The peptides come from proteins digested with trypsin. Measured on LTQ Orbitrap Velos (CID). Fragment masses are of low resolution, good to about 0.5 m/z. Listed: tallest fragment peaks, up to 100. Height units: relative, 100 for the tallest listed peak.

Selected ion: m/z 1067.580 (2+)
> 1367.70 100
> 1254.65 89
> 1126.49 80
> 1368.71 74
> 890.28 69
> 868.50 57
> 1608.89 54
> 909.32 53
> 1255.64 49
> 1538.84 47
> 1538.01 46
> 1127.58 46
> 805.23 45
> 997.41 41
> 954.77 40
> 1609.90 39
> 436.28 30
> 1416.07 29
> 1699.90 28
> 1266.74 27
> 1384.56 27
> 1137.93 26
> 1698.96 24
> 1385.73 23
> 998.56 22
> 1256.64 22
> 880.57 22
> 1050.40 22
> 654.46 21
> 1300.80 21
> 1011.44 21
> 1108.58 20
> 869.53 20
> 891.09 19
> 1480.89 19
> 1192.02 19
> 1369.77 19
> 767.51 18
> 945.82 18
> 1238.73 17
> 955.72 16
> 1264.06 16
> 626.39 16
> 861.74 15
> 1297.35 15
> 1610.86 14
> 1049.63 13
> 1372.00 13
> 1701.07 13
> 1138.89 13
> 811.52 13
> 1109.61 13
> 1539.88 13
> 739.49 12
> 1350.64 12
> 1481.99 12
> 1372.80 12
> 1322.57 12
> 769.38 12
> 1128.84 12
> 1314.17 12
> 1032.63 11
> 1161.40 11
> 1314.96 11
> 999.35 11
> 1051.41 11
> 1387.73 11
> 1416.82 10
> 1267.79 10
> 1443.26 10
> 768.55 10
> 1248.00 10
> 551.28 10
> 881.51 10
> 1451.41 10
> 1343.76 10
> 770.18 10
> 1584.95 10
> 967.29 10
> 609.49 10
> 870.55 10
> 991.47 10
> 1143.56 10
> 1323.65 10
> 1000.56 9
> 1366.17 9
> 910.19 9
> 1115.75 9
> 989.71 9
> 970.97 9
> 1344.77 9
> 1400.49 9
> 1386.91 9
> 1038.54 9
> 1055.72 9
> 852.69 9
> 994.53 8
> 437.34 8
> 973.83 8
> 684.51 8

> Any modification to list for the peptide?
Modifications to report: none.

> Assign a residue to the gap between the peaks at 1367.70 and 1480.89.
The spacing comes out at 113.19. That corresponds to leucine or isoleucine (L/I), residue mass 113.08.

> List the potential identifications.
1. LLEGIAGILKEEGFIDNFR - 99%

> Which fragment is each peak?
436.28: y3; 551.28: y4; 811.52: y6; 868.50: y7; 997.41: y8; 1126.49: y9; 1254.65: y10; 1367.70: y11; 684.51: y11^2; 1480.89: y12; 1538.01: y13; 1608.89: y14; 805.23: y14^2; 861.74: y15^2; 890.28: y16^2; 954.77: y17^2; 654.46: b7; 767.51: b8; 880.57: b9; 1266.74: b12; 1698.96: b16; 1108.58: y9-H2O; 626.39: a7; 739.49: a8; 437.34: y3 M+1; 768.55: b8 M+1; 869.53: y7 M+1; 881.51: b9 M+1; 998.56: y8 M+1; 1109.61: y9-H2O M+1; 1127.58: y9 M+1; 1255.64: y10 M+1; 1267.79: b12 M+1; 1368.71: y11 M+1; 1481.99: y12 M+1; 1538.84: y13 M+1; 1609.90: y14 M+1; 1699.90: b16 M+1

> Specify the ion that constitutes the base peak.
The peak at m/z 1367.70 is assigned to y11, which represents the last 11 residues (LKEEGFIDNFR), charge 1+.